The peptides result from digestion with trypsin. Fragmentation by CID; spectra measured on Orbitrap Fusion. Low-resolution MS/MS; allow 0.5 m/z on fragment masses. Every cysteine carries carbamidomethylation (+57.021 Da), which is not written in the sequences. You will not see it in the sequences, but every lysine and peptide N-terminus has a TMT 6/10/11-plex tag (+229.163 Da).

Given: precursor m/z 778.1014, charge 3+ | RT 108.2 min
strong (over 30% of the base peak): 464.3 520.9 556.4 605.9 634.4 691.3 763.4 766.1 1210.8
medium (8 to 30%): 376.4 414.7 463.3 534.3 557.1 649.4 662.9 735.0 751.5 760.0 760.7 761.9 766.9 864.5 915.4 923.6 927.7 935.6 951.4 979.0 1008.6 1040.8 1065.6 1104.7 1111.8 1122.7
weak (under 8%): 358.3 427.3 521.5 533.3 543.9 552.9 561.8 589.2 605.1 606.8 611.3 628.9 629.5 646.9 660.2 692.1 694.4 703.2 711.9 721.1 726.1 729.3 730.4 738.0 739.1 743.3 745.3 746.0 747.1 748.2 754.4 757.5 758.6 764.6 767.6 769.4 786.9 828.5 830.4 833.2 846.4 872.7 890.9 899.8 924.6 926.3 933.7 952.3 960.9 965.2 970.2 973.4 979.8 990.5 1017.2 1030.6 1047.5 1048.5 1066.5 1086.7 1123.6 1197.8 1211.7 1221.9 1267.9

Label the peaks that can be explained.
  358.3 y1-H2O
  376.4 y1
  463.3 y2
  464.3 b7^2
  520.9 b8^2
  534.3 y3
  556.4 b9^2
  605.9 b10^2
  629.5 b4
  634.4 b11^2
  646.9 y12^2
  649.4 y4
  662.9 b12^2
  691.3 b13^2
  735.0 b14^2
  757.5 b5
  758.6 b5 13C
  763.4 y5
  764.6 y5 13C
  828.5 b6
  864.5 y6
  927.7 b7
  935.6 b18^2
  979.0 b19^2
  1008.6 y8
  1040.8 b8
  1065.6 y9
  1066.5 y9 13C
  1111.8 b9
  1122.7 y10
  1123.6 y10 13C
  1210.8 b10
  1211.7 b10 13C
  1267.9 b11

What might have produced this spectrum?
TQGIQAVLAVGGGSTNDASK
Posterior probability: 95%

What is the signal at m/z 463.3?
The annotation at m/z 463.3 is y2, which stands for the last 2 residues (SK), charge 1+.